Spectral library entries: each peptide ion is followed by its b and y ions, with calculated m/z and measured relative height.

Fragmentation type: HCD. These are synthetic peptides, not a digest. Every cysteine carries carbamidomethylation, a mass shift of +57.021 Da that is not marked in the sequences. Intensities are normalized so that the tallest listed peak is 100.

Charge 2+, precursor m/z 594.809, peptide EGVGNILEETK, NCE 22
(147.113,13%) y(1)
(187.071,20%) b(2)
(248.160,26%) y(2)
(286.140,17%) b(3)
(343.161,1%) b(4)
(377.203,24%) y(3)
(423.732,1%) y(7)^2
(452.243,6%) y(8)^2
(457.204,3%) b(5)
(501.777,19%) y(9)^2
(506.246,58%) y(4)
(530.288,6%) y(10)^2
(570.288,7%) b(6)
(619.330,100%) y(5)
(683.372,3%) b(7)
(732.414,40%) y(6)
(812.415,1%) b(8)
(846.457,23%) y(7)
(903.478,80%) y(8)
(941.457,5%) b(9)
(1002.547,7%) y(9)
(1042.505,2%) b(10)
(1059.568,1%) y(10)

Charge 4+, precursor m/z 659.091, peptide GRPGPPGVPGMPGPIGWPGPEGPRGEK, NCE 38
(147.113,7%) y(1)
(214.130,7%) b(2)
(233.132,8%) b(5)^2
(281.658,3%) b(6)^2
(310.169,8%) b(7)^2
(311.183,6%) b(3)
(322.180,3%) y(6)^2
(333.177,1%) y(3)
(359.703,9%) b(8)^2
(368.204,6%) b(4)
(408.230,4%) b(9)^2
(435.227,21%) y(8)^2
(436.741,6%) b(10)^2
(463.738,8%) y(9)^2
(465.257,4%) b(5)
(492.925,5%) y(14)^3
(502.261,3%) b(11)^2
(512.265,67%) y(10)^2
(544.283,7%) y(16)^3
(562.310,2%) b(6)
(586.331,6%) y(5)
(605.304,5%) y(11)^2
(619.331,52%) b(7)
(633.815,8%) y(12)^2
(643.352,28%) y(6)
(718.399,55%) b(8)
(738.883,11%) y(14)^2
(767.394,12%) y(15)^2
(772.395,6%) y(7)
(807.411,4%) y(25)^3
(815.920,43%) y(16)^2
(869.448,17%) y(8)
(872.474,29%) b(10)
(881.441,2%) y(17)^2
(926.469,23%) y(9)
(958.478,5%) y(19)^2
(1003.514,19%) b(11)
(1023.522,100%) y(10)
(1024.512,50%) b(22)^2
(1157.588,1%) b(13)
(1209.601,7%) y(11)
(1210.613,3%) y(25)^2
(1266.623,17%) y(12)
(1379.707,2%) y(13)
(1476.759,2%) y(14)
(1533.781,2%) y(15)
(1630.834,2%) y(16)

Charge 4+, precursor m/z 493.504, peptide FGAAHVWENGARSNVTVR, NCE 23
(175.119,1%) y(1)
(205.097,6%) b(2)
(242.619,2%) b(5)^2
(274.187,1%) y(2)
(276.134,1%) b(3)
(292.153,2%) b(6)^2
(347.171,1%) b(4)
(358.532,1%) y(10)^3
(375.235,2%) y(3)
(385.193,2%) b(7)^2
(449.714,2%) b(8)^2
(451.762,1%) y(8)^2
(463.573,1%) y(12)^3
(480.273,7%) y(9)^2
(484.230,7%) b(5)
(496.595,3%) y(13)^3
(499.904,1%) b(14)^3
(506.735,1%) b(9)^2
(537.294,14%) y(10)^2
(542.282,6%) y(14)^3
(565.961,6%) y(15)^3
(583.299,2%) b(6)
(589.640,26%) y(16)^3
(601.815,12%) y(11)^2
(608.647,100%) y(17)^3
(694.855,16%) y(12)^2
(744.389,7%) y(13)^2
(749.353,1%) b(14)^2
(769.378,1%) b(7)
(812.919,1%) y(14)^2
(898.421,1%) b(8)

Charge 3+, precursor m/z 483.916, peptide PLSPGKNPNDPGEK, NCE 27
(147.113,5%) y(1)
(211.144,33%) b(2)
(215.618,1%) y(4)^2
(276.155,2%) y(2)
(290.676,1%) b(6)^2
(298.176,23%) b(3)
(333.177,2%) y(3)
(347.698,2%) b(7)^2
(378.680,11%) y(7)^2
(395.229,1%) b(4)
(396.224,1%) b(8)^2
(430.230,100%) y(4)
(435.701,2%) y(8)^2
(452.250,2%) b(5)
(453.246,1%) b(9)^2
(499.749,2%) y(9)^2
(510.759,14%) b(10)^2
(528.259,4%) y(10)^2
(545.257,3%) y(5)
(559.285,1%) b(11)^2
(576.786,47%) y(11)^2
(580.345,5%) b(6)
(587.796,1%) b(12)^2
(620.302,77%) y(12)^2
(652.318,1%) b(13)^2
(659.299,2%) y(6)
(676.844,13%) y(13)^2
(694.388,2%) b(7)
(756.352,19%) y(7)
(870.395,8%) y(8)
(998.490,1%) y(9)
(1020.511,1%) b(10)
(1055.512,1%) y(10)
(1152.564,1%) y(11)

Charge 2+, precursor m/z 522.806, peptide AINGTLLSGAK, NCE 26
(147.113,13%) y(1)
(185.128,32%) b(2)
(299.171,7%) b(3)
(362.203,3%) y(4)
(430.745,4%) y(9)^2
(475.287,4%) y(5)
(487.287,2%) y(10)^2
(588.372,12%) y(6)
(689.419,7%) y(7)
(746.441,27%) y(8)
(860.484,100%) y(9)

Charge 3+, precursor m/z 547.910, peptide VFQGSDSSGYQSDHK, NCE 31
(147.113,19%) y(1)
(247.144,45%) b(2)
(284.172,40%) y(2)
(375.203,10%) b(3)
(389.180,3%) y(6)^2
(399.199,8%) y(3)
(417.691,10%) y(7)^2
(432.224,3%) b(4)
(461.207,11%) y(8)^2
(486.231,31%) y(4)
(504.723,32%) y(9)^2
(519.256,3%) b(5)
(562.236,16%) y(10)^2
(605.752,15%) y(11)^2
(614.289,28%) y(5)
(634.263,100%) y(12)^2
(698.292,36%) y(13)^2
(771.826,29%) y(14)^2
(777.353,16%) y(6)
(834.374,35%) y(7)
(921.406,27%) y(8)
(1008.438,19%) y(9)
(1123.465,8%) y(10)
(1210.497,6%) y(11)
(1267.519,13%) y(12)

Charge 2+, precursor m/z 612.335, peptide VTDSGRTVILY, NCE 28
(182.081,50%) y(1)
(201.123,22%) b(2)
(295.165,57%) y(2)
(308.656,1%) b(6)^2
(316.150,2%) b(3)
(359.180,3%) b(7)^2
(403.182,1%) b(4)
(408.249,2%) y(3)
(408.714,20%) b(8)^2
(465.256,17%) b(9)^2
(521.798,5%) b(10)^2
(562.801,1%) y(10)^2
(616.305,4%) b(6)
(717.353,6%) b(7)
(764.466,1%) y(6)
(816.421,36%) b(8)
(821.488,5%) y(7)
(908.520,8%) y(8)
(929.505,100%) b(9)
(1023.547,30%) y(9)
(1042.589,34%) b(10)
(1124.595,10%) y(10)

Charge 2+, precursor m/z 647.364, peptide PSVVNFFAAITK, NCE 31
(147.113,39%) y(1)
(185.092,77%) b(2)
(248.160,37%) y(2)
(284.160,70%) b(3)
(361.245,15%) y(3)
(383.229,23%) b(4)
(432.282,13%) y(4)
(497.272,12%) b(5)
(503.319,17%) y(5)
(644.340,17%) b(6)
(650.387,40%) y(6)
(797.456,46%) y(7)
(911.499,100%) y(8)
(933.483,14%) b(9)
(1010.567,74%) y(9)
(1196.667,38%) y(11)

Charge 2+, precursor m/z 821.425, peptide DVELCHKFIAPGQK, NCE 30
(147.113,24%) y(1)
(215.103,19%) b(2)
(275.171,7%) y(2)
(332.193,13%) y(3)
(344.145,37%) b(3)
(429.246,100%) y(4)
(457.229,6%) b(4)
(500.283,32%) y(5)
(613.367,6%) y(6)
(649.856,16%) y(11)^2
(714.377,20%) y(12)^2
(748.372,10%) b(13)^2
(754.319,9%) b(6)
(760.435,19%) y(7)
(882.414,22%) b(7)
(888.530,14%) y(8)
(1025.589,15%) y(9)
(1029.482,21%) b(8)
(1142.566,21%) b(9)
(1185.620,11%) y(10)
(1213.603,34%) b(10)

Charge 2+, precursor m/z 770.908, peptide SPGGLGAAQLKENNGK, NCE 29
(147.113,57%) y(1)
(412.219,59%) b(5)
(432.220,37%) y(4)
(561.263,35%) y(5)
(650.354,35%) y(13)^2
(669.344,32%) b(14)^2
(678.865,81%) y(14)^2
(689.358,86%) y(6)
(727.392,98%) y(15)^2
(739.373,76%) b(9)
(1001.537,54%) y(9)
(1072.575,40%) y(10)
(1129.596,100%) y(11)

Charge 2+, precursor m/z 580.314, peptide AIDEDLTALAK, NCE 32
(147.113,4%) y(1)
(185.128,28%) b(2)
(218.150,8%) y(2)
(300.155,11%) b(3)
(331.234,8%) y(3)
(402.271,9%) y(4)
(429.198,1%) b(4)
(488.253,1%) y(9)^2
(503.319,12%) y(5)
(544.225,2%) b(5)
(544.795,1%) y(10)^2
(616.403,12%) y(6)
(657.309,1%) b(6)
(731.430,20%) y(7)
(758.357,5%) b(7)
(829.394,3%) b(8)
(860.472,19%) y(8)
(975.499,100%) y(9)
(1088.583,1%) y(10)

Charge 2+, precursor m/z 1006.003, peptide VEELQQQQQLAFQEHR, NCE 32
(175.119,21%) y(1)
(229.118,72%) b(2)
(312.178,34%) y(2)
(358.161,70%) b(3)
(569.279,29%) y(4)
(716.347,31%) y(5)
(787.385,100%) y(6)
(900.469,29%) y(7)
(1028.527,61%) y(8)
(1156.586,78%) y(9)
(1284.644,37%) y(10)
(1412.703,37%) y(11)

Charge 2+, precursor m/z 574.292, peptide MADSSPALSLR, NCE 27
(175.119,4%) y(1)
(203.085,30%) b(2)
(288.203,2%) y(2)
(318.112,22%) b(3)
(328.708,7%) y(6)^2
(372.224,2%) y(7)^2
(375.235,8%) y(3)
(405.144,6%) b(4)
(415.740,1%) y(8)^2
(473.254,1%) y(9)^2
(488.319,4%) y(4)
(492.176,9%) b(5)
(508.772,2%) y(10)^2
(559.356,4%) y(5)
(656.409,100%) y(6)
(743.441,26%) y(7)
(830.473,27%) y(8)
(945.500,69%) y(9)
(1016.537,26%) y(10)